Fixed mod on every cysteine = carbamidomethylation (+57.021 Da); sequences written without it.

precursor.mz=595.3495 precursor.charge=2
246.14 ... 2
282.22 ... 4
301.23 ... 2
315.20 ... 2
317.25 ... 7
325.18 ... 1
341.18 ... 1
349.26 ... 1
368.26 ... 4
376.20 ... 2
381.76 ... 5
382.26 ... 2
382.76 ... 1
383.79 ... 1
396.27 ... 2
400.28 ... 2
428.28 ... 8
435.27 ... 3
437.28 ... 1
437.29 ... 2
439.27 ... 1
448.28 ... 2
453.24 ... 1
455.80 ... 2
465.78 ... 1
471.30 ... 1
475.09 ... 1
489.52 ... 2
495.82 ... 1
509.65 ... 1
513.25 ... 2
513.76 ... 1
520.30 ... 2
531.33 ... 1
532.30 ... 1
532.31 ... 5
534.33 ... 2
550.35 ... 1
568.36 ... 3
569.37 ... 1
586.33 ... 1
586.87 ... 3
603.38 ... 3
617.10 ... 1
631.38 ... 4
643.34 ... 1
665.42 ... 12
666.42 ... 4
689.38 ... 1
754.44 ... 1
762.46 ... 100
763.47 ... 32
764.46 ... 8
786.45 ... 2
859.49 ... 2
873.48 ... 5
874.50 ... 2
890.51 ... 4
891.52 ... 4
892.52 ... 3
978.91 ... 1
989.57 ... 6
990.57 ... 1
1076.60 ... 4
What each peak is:
368.26: y3 +HVL
568.36: y5 +SL
665.42: y6 +P
762.46: y7 +P
381.76: y7^2
890.51: y8 +Q
989.57: y9 +V
1076.60: y10 +S
428.28: b4
873.48: y8-NH3
282.22: b3-H2O
569.37: y5 isotope
666.42: y6 isotope
763.47: y7 isotope
874.50: y8-NH3 isotope
990.57: y9 isotope
Likeliest peptide: ISVQPPSLHVL (very high)
Precursor error: -1.9 ppm; Explained intensity: 66%; Protein match: Guanylate kinase (GUK1, Q16774); Position in protein: 120-130; Taxon: Homo sapiens

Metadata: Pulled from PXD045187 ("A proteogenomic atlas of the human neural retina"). Sample: Homo sapiens. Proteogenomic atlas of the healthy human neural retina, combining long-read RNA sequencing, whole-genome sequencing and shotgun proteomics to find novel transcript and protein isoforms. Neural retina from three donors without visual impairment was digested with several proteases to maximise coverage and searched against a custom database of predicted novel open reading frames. Enzyme: chymotrypsin. Acquisition instrument: timsTOF Pro 2. Fragment masses are of low resolution, good to about 0.5 m/z.